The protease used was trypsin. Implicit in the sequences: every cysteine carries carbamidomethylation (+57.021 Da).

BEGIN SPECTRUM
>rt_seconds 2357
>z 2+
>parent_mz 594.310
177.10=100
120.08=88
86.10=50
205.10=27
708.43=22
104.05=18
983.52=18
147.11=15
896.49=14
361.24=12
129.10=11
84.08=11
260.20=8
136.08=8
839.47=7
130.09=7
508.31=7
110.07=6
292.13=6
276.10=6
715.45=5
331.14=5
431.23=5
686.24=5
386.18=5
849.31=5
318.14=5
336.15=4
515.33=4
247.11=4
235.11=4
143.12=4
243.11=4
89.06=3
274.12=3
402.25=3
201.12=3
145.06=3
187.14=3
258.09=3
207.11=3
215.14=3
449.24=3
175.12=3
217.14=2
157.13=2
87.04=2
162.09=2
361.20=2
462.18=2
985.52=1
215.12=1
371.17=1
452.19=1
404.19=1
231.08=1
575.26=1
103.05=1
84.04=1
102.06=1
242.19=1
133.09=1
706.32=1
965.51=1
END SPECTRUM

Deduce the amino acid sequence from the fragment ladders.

The precursor, m/z 594.310 with charge state 2+, has neutral mass 1186.605 Da.

y ions read from the C-terminal end; the starting point is water plus a proton (19.018):
y1 147.11: +128.09 = K
y2 260.20: +113.09 = L/I
y3 361.24: +101.04 = T
y4 508.31: +147.07 = F
y6 708.43: +200.12 = a gap consistent with L/I + S, or T + V
y7 839.47: +131.04 = M
y8 896.49: +57.02 = G
y9 983.52: +87.03 = S
Subtract the last y ion from the whole peptide (MH+): 204.09 = a gap consistent with F + G

The b ladder begins at 1.007 (a proton) and is read from the N-terminus:
b2 205.10: +204.09 = a gap consistent with F + G
b3 292.13: +87.03 = S

Combined: [204.09 Da]SGM[200.12 Da]FTLK. These steps give only the mass of each gap. L stands for leucine or isoleucine, which have the same mass.

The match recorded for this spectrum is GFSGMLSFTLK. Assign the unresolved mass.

204.09 = GF (calculated 204.090)
200.12 = LS (calculated 200.116)
Calculated mass 1186.606 Da; observed 1186.605 Da.

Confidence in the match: 99%
Assignments: y1+ 147.11, y2+ 260.20, y3+ 361.24, y4+ 508.31, y6+ 708.43, y7+ 839.47, y8+ 896.49, y9+ 983.52, b2+ 205.10, b3+ 292.13, y1-H2O+ 129.10, y1-NH3+ 130.09, y2-H2O+ 242.19, y9-H2O+ 965.51, b3-H2O+ 274.12, b4-H2O+ 331.14, b5-H2O+ 462.18, b6-H2O+ 575.26, a2+ 177.10, SG internal 145.06, TL-CO internal 187.14, LS internal 201.12, FS-CO internal 207.11, TL internal 215.14, FS internal 235.11, SGM-H2O internal 258.09, SGM internal 276.10, SFT-H2O internal 318.14, SFT internal 336.15, LSFT internal 449.24, K-NH3 immonium 84.08, L/I immonium 86.10, M immonium 104.05, F immonium 120.08